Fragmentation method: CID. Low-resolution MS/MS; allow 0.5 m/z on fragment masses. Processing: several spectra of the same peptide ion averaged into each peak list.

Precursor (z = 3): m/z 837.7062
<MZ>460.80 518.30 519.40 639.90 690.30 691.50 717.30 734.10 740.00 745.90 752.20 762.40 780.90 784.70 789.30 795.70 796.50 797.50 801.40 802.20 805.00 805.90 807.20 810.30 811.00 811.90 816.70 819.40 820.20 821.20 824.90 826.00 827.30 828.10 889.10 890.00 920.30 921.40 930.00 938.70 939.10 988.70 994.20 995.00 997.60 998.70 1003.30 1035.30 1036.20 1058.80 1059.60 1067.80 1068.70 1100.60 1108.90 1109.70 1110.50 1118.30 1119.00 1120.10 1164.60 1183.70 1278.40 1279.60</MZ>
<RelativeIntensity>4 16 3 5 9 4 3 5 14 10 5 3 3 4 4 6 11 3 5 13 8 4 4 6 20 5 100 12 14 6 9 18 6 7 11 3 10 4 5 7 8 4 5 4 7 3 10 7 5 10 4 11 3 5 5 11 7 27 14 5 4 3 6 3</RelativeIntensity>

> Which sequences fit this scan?
* M[+15.9949]ETEEVKEQINEDTEGDGGEKK [0.99]

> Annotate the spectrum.
518.30 [y(5)], 690.30 [y(7)], 819.40 [y(8)], 920.30 [y(9)], 1035.30 [y(10)], 1164.60 [y(11)], 1278.40 [y(12)], 639.90 [y(12)^2+], 824.90 [y(15)^2+], 889.10 [y(16)^2+], 1003.30 [y(18)^2+], 1067.80 [y(19)^2+], 1118.30 [y(20)^2+], 745.90 [y(20)^3+], 796.50 [b(13)^2+], 997.60 [b(17)^2+], 1119.00 [b(20)^2+], 801.40 [y(8)-H2O], 802.20 [y(8)-NH3], 816.70 [y(15)-NH3^2+], 717.30 [b(6)-H2O], 1058.80 [y(19)-H2O^2+ or y(19)-NH3^2+], 519.40 [y(5) 13C], 921.40 [y(9) 13C], 1036.20 [y(10) 13C], 1279.60 [y(12) 13C]